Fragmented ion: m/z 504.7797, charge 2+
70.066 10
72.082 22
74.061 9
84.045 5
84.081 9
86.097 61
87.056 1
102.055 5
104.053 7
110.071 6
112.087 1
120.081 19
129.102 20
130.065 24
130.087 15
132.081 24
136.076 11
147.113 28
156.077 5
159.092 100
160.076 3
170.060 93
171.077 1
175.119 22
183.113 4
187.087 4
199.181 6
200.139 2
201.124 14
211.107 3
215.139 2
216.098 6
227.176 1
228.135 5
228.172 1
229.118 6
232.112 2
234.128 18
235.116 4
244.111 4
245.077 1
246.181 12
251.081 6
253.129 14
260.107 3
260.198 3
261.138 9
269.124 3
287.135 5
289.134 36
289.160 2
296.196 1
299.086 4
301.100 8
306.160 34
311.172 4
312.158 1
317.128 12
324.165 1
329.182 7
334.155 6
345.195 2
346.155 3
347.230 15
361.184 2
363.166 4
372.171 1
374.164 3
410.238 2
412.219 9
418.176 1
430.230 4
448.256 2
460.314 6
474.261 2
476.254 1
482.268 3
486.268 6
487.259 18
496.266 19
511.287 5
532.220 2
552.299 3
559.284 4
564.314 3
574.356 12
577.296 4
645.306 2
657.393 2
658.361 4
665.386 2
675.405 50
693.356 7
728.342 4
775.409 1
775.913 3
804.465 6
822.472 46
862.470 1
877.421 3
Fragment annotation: [(72.082, "immonium V"), (74.061, "immonium T"), (84.081, "immonium K-NH3"), (86.097, "immonium L/I"), (87.056, "immonium N"), (120.081, "immonium F"), (129.102, "y1-H2O"), (130.087, "y1-NH3"), (147.113, "y1"), (159.092, "immonium W"), (183.113, "int TV-H2O"), (200.139, "int NL-CO"), (201.124, "int TV"), (215.139, "int LT"), (216.098, "int TN"), (228.135, "int NL"), (228.172, "y2-H2O"), (246.181, "y2"), (306.160, "a2"), (311.172, "int TNL-H2O"), (329.182, "int TNL"), (334.155, "b2"), (347.230, "y3"), (363.166, "int FTN"), (430.230, "int TNLT"), (460.314, "y4"), (476.254, "int FTNL"), (496.266, "prec-NH3^2+"), (532.220, "b4-NH3"), (574.356, "y5"), (645.306, "b5-NH3"), (657.393, "y6-H2O"), (675.405, "y6"), (804.465, "y7-H2O"), (822.472, "y7")]
Peptide call: WFTNLTVK (very strong)
Calculated monoisotopic mass: 1007.5440 Da; Matched intensity: 54%; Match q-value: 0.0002; From protein: Beta-ketosynthase StlD (stlD, A0A6L9JQ33); Species: Photorhabdus laumondii

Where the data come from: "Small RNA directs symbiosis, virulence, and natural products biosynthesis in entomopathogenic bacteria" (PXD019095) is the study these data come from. In terms of species, the sample is from Photorhabdus laumondii. Proteolysis was carried out with trypsin. Source instrument: Q Exactive.